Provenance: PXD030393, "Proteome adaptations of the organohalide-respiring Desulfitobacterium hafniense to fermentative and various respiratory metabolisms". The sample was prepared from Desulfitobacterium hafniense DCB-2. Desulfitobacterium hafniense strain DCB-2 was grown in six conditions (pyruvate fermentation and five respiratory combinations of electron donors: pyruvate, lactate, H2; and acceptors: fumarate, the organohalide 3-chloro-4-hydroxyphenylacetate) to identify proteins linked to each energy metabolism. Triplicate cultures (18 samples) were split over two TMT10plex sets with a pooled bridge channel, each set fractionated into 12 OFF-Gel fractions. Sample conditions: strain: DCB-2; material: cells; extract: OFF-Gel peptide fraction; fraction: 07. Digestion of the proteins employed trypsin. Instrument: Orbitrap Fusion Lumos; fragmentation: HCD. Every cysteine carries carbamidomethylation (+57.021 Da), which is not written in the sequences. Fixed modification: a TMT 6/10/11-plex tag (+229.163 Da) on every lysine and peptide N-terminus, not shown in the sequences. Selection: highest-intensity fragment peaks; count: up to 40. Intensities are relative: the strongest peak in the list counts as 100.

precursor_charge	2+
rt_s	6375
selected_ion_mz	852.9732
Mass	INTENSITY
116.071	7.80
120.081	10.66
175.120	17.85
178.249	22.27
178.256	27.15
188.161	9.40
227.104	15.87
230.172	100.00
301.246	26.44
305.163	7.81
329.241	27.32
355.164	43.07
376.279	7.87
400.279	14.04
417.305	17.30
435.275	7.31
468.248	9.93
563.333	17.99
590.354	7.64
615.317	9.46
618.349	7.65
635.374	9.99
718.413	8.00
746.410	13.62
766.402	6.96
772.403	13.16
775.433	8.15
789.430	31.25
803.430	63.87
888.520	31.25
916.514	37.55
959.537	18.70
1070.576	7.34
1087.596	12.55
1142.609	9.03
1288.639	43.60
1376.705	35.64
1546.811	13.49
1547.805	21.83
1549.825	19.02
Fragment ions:
y1 +R	175.120
y3 +LF	435.275
y4 +Q	563.333
y6 +PE	789.430
y8 +GI	959.537
y9 +Q	1087.596
y11 +AW(+31.99)	1376.705
b1 +V	329.241
b2 +A	400.279
b3 +W(+31.99)	618.349
b4 +Q	746.410
b5 +G	803.430
b6 +I	916.514
b8 +PE	1142.609
y2-17	305.163
y6-17	772.403
y9-17	1070.576
y10-17	1288.639
a1	301.246
a3	590.354
a4	718.413
a5	775.433
a6	888.520
internal PE	227.104
internal PEQ	355.164
internal IPEQ	468.248
internal PEQLF	615.317
immonium F	120.081
intact tag	230.172
Best hit: VAW(+31.99)QGIPEQLFR
Match probability: 90%
Runners-up: none
Molecular formula: C76[13C]4H122N19[15N]O21 | Monoisotopic mass: 1703.9198 Da | Precursor mass error: +7.1 ppm | Explained intensity: 80% | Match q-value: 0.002 | Source protein: ABC transporter related (Dhaf_3888, B8FSB6) | Protein positions: 223-234 | Observed mass: 1703.932 Da | Residues the ladder does not order: P7-E8, L10-F11